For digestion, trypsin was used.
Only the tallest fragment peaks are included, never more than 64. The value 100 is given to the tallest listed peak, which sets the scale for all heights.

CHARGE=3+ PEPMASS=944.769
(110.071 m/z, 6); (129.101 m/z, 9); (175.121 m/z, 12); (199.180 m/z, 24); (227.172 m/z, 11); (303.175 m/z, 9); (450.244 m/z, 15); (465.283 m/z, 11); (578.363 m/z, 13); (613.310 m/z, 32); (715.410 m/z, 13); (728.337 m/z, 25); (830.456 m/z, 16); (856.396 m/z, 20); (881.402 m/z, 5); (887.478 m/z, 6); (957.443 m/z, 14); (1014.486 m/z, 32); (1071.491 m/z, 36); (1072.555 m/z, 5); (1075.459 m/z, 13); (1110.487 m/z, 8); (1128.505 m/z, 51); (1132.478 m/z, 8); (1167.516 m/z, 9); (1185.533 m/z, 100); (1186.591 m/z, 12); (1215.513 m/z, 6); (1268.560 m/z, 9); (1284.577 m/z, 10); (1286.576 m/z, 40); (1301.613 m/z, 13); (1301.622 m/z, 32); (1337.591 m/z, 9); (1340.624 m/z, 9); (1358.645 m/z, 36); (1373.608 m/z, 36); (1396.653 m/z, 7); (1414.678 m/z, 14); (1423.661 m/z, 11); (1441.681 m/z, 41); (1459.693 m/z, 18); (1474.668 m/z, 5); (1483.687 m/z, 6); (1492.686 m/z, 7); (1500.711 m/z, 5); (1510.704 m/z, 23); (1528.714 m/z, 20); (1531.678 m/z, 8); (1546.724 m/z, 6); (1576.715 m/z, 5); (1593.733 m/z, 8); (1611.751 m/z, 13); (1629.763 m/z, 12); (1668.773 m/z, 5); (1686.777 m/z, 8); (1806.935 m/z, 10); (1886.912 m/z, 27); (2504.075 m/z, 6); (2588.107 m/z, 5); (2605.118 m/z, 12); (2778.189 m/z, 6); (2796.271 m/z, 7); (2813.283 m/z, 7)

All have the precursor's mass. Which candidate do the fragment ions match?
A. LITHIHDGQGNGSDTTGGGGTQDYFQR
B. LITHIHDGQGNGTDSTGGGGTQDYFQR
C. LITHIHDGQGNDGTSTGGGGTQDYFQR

LITHIHDGQGNDGTSTGGGGTQDYFQR, labeled C.

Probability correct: 0.99
Annotated peaks: 110.071 = Imm-H; 175.121 = y1; 199.180 = a2; 227.172 = b2; 303.175 = y2; 450.244 = y3; 465.283 = b4; 578.363 = b5; 613.310 = y4; 728.337 = y5; 830.456 = b7; 856.396 = y6; 881.402 = b18++; 887.478 = b8; 957.443 = y7; 1071.491 = y9; 1072.555 = b10; 1110.487 = b23++; 1128.505 = y10; 1167.516 = y11-H2O; 1185.533 = y11; 1186.591 = b11; 1268.560 = y12-H2O; 1284.577 = b12-NH3; 1286.576 = y12; 1301.622 = b12; 1340.624 = b13-H2O; 1358.645 = b13; 1373.608 = y13; 1441.681 = b14-H2O; 1459.693 = b14; 1474.668 = y14; 1528.714 = b15-H2O; 1531.678 = y15; 1546.724 = b15; 1629.763 = b16-H2O; 1686.777 = b17-H2O; 2588.107 = y25-H2O